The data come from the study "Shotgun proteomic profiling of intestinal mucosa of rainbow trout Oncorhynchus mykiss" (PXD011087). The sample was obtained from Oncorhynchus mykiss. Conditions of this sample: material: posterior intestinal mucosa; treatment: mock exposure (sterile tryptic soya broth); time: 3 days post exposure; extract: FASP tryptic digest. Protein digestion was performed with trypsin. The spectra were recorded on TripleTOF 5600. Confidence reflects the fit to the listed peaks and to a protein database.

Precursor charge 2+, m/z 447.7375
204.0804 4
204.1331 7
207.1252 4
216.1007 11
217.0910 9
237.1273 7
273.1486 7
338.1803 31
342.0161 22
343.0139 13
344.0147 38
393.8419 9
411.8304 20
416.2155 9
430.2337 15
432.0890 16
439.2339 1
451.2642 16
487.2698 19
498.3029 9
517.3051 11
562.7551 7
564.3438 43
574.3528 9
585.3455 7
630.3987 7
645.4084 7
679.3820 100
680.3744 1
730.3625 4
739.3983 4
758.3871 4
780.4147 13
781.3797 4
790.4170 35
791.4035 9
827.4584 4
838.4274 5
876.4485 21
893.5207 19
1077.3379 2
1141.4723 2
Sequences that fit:
#1 NTDLLYR: 98%
Chemical formula: C39H63N11O13 | Theoretical neutral mass: 893.4607 Da | Precursor mass error: -0.3 ppm | Bond coverage: 5 of 6 | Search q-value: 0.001 | Precursor neutral mass: 893.460 Da | Residues the ladder does not order: Y6-R7
Ions assigned: 216.10: b2, 338.18: y2, 451.26: y3, 564.34: y4, 679.38: y5, 780.41: y6